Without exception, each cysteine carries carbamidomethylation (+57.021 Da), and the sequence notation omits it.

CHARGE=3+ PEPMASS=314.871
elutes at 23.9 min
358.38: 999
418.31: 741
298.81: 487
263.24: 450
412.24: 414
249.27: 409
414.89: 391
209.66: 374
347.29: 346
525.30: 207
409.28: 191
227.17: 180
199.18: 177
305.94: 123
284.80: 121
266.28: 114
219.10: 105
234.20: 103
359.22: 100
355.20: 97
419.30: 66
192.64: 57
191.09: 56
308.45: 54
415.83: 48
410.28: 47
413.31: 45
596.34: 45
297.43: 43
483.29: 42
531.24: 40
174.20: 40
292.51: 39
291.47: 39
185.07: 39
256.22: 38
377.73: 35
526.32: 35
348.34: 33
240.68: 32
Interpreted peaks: 234.20 (y2), 347.29 (y3), 174.20 (y3++), 418.31 (y4), 209.66 (y4++), 266.28 (y5++), 412.24 (b4), 525.30 (b5), 263.24 (b5++), 596.34 (b6), 298.81 (b6++), 199.18 (b2-NH3), 355.20 (b7++ or y7-H2O++), 413.31 (b4 M+1), 526.32 (b5 M+1)
Plausible peptides:
- SKPVIALSK 0.98
Modifications: none
Molecular formula: C43H79N11O12
Matched intensity: 52%
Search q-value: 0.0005
Observed mass: 941.591 Da

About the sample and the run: Sample species: Magallana gigas. Sample conditions: material: gill mitochondria; extract: phosphoprotein-enriched mitochondrial proteins. Proteins were proteolysed with trypsin. Fragmentation technique: CID. Expect fragment mass errors of up to 0.5 m/z.